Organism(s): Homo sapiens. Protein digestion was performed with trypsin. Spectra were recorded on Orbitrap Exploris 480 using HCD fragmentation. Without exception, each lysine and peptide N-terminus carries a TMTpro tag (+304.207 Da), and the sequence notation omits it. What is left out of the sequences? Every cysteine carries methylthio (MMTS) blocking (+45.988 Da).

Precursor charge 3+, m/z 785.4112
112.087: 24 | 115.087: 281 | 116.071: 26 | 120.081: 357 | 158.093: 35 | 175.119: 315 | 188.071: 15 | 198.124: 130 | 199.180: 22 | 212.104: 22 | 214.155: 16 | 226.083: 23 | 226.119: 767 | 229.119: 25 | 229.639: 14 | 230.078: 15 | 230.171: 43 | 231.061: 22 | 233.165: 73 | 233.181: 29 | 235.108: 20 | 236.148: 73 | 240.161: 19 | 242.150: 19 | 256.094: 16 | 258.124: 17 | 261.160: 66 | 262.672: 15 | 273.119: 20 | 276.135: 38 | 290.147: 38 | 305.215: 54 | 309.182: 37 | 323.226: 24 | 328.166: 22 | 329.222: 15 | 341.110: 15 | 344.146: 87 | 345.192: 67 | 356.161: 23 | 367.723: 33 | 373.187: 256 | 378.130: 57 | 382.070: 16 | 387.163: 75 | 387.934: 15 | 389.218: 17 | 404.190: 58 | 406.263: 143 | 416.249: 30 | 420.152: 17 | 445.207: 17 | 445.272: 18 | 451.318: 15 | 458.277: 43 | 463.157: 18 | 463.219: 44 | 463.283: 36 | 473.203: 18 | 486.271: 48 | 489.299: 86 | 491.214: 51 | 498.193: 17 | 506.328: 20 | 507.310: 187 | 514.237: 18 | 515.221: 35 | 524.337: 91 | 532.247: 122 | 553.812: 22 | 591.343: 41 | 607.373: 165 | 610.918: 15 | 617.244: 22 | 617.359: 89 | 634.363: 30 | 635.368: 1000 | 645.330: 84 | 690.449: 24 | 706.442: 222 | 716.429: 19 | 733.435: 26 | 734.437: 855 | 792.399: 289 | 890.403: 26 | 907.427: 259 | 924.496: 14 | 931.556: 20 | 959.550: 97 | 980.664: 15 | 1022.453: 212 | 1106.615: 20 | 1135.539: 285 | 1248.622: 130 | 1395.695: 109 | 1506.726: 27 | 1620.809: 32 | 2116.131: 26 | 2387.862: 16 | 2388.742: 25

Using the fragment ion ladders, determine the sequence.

Precursor at m/z 785.4112 and 3+, hence neutral mass 2353.212 Da.

The y-ion series, read from the C-terminus, with a start of 19.018 (water plus a proton):
y1 175.119: +156.101 = R
y2 290.147: +115.028 = D
y3 404.190: +114.043 = N
y4 532.247: +128.057 = Q
y5 645.330: +113.083 = L/I
y6 792.399: +147.069 = F
y7 907.427: +115.028 = D
y8 1022.453: +115.026 = D
y9 1135.539: +113.086 = L/I
y10 1248.622: +113.083 = L/I
y11 1395.695: +147.073 = F
y13 1620.809: +225.114 = maybe P + Q; order not shown
Delta (MH+ - last y): 733.41 = a gap (residues unknown)

b series | from N-terminus | start H+ (1.007):
b1 406.263: +405.256 = T with the terminal +304.21
b2 507.310: +101.047 = T
b3 635.368: +128.058 = Q
b4 734.437: +99.069 = V
b6 959.550: +225.113 = maybe P + Q; order not shown
b7 1106.615: +147.065 = F

That gives TTQV<225.113>FLLDDFLQNDR; these steps do not settle the rest. Any L could be I.

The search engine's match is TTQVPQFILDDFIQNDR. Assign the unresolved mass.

Gap 225.113 -> PQ (225.111)
The peptide's calculated mass is 2353.224 Da.

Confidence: 99%
Explained peaks: y1 = 175.119 | y2 = 290.147 | y3 = 404.190 | y4 = 532.247 | y5 = 645.330 | y6 = 792.399 | y7 = 907.427 | y8 = 1022.453 | y9 = 1135.539 | y10 = 1248.622 | y11 = 1395.695 | y13 = 1620.809 | b1 = 406.263 | b2 = 507.310 | b3 = 635.368 | b4 = 734.437 | b6 = 959.550 | b7 = 1106.615 | y1-NH3 = 158.093 | y2-NH3 = 273.119 | y3-NH3 = 387.163 | y4-H2O = 514.237 | y4-NH3 = 515.221 | y7-NH3 = 890.403 | y7-H2O++ = 445.207 | y12-NH3 = 1506.726 | b2-H2O = 489.299 | b3-H2O = 617.359 | b4-H2O = 716.429 | a3 = 607.373 | a4 = 706.442 | a6 = 931.556 | internal PQ-CO = 198.124 | internal IQ-CO = 214.155 | internal PQ = 226.119 | internal LD = 229.119 | internal ND = 230.078 | internal DD = 231.061 | internal FI-CO = 233.165 | internal IQ = 242.150 | internal FI = 261.160 | internal QF = 276.135 | internal LDD = 344.146 | internal PQF = 373.187 | internal DDF = 378.130 | internal QFI = 389.218 | internal PQFI = 486.271 | internal LDDF = 491.214 | imm R-NH3 = 112.087 | imm F = 120.081 | intact tag = 305.215